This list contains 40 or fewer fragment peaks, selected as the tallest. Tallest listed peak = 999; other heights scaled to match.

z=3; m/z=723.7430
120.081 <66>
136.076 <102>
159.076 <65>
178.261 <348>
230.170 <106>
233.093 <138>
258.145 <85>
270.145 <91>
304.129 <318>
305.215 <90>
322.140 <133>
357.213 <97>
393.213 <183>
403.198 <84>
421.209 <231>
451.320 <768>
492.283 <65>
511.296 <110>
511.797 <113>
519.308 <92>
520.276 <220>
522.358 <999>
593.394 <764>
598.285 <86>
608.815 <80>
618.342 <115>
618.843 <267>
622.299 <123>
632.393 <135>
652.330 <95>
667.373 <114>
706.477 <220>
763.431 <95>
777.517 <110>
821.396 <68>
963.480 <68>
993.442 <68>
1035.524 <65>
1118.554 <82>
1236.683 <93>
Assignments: {"y1 +K[+304.2071]": 451.320, "y2 +A": 522.358, "y3 +A": 593.394, "y4 +L": 706.477, "y5 +A": 777.517, "b3 +YSA": 322.140, "b4 +V": 421.209, "b5 +V": 520.276, "b10": 963.480, "b2-18": 233.093, "b3-18": 304.129, "b4-18": 403.198, "a4": 393.213, "a5": 492.283, "SA internal": 159.076, "SAV internal": 258.145, "SAVV internal": 357.213, "immonium Y": 136.076, "cleaved tag": 305.215}
Potential peptides: {"YSAVVVSDAAATVSAALAAK[+304.2071]": 0.99}
Modifications: a TMTpro tag on K20 | Monoisotopic mass: 2168.2013 Da | Mass error: +2.7 ppm | Intensity explained: 66% | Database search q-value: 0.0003 | Protein: ENH isoform 1e (Pdlim5, D9J302) | Protein positions: 265-284 | Order taken from the database: Y1-A3, V6-A10, A11-A15

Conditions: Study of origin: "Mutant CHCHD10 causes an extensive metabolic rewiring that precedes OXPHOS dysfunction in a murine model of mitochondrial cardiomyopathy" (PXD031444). The sample was prepared from Mus musculus. Conditions of this sample: material: heart. The digestion used trypsin. Instrument: Orbitrap Fusion Lumos (fragmentation by HCD).